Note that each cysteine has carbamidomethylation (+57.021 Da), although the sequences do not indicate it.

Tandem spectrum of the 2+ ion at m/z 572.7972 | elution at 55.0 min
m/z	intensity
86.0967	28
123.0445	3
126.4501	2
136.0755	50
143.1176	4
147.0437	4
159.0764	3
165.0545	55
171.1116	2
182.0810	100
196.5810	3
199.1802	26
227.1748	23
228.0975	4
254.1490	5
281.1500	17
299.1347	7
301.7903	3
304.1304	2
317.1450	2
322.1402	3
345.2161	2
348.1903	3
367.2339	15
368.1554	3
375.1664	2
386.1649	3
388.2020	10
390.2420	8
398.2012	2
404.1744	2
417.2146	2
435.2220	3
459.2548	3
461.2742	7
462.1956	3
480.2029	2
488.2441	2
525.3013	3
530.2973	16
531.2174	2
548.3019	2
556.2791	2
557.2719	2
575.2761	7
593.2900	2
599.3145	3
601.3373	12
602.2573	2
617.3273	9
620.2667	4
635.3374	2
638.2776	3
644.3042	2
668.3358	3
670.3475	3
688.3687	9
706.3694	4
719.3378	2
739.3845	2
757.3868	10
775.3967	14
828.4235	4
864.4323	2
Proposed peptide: ILYASSASAVY, 0.99
Calculated mass: 1143.5812 Da
Precursor mass error: -1.2 ppm
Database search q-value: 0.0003
Source protein: Pyrroloquinoline quinone-dependent pyranose dehydrogenase beta-propeller domain-containing protein (SMACR_09305, A0A8S8ZWW0)
Position in protein: 112-122
Organism: Sordaria macrospora
Cleavage: one end was not made by the enzyme
Fragment matches:
mz,ion
182.08,y1
281.15,y2
227.17,b2
390.24,b3
461.27,b4
548.30,b5
635.34,b6
706.37,b7
864.43,b9
530.30,b5-H2O
617.33,b6-H2O
688.37,b7-H2O
775.40,b8-H2O
199.18,a2
143.12,internal-AV-CO
159.08,internal-AS
171.11,internal-AV
304.13,internal-YAS-H2O
317.15,internal-ASSA
322.14,internal-YAS
348.19,internal-LYA
435.22,internal-LYAS
86.10,immonium L/I
136.08,immonium Y

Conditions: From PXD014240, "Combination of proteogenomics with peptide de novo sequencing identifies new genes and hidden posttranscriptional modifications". Sampled organism(s): Sordaria macrospora. Conditions of this sample: strain: R19027 (wild type); genotype: wild type; genome: PRJNA391581; material: mycelium; time: 7 days; medium: BMM liquid medium; method: trypsin digestion, pH 8. Protease used: trypsin.